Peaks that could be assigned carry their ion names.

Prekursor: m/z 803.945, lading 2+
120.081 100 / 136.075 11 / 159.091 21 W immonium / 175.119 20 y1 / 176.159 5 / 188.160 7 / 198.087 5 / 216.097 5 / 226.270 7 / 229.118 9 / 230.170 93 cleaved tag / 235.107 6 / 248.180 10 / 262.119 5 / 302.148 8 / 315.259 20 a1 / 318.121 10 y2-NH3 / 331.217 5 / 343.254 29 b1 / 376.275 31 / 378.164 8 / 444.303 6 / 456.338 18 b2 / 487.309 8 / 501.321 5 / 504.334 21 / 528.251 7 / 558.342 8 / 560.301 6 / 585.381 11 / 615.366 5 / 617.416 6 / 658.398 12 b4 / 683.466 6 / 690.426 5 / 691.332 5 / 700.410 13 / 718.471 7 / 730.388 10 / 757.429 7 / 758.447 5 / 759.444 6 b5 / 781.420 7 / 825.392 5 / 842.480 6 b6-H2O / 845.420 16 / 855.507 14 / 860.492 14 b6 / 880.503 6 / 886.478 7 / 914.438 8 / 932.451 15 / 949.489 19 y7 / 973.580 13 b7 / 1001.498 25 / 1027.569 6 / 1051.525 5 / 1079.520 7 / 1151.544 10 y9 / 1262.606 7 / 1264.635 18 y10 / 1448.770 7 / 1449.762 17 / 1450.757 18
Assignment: [TMT6plex]-ILSDTTLWLC[Carbamidomethyl]R
P(correct): 99%
PTMs: a TMT 6/10/11-plex tag on the N-terminus and carbamidomethylation on C10 | Formula: C69[13C]4H120N17[15N]O20S | Share of listed intensity explained: 37% | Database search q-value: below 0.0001 | Precursor neutral mass: 1605.875 Da | Order not shown by the fragments: S3-D4, W8-C10

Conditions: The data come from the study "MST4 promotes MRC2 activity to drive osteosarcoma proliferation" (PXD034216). The material is from Homo sapiens. Conditions of this sample: strain: SaOS-2; material: osteosarcoma cells; tmt mix: MST4 overexpression and empty vector control, three replicates each. The proteins were cleaved with trypsin. Fragmentation: HCD; instrument: Orbitrap Fusion.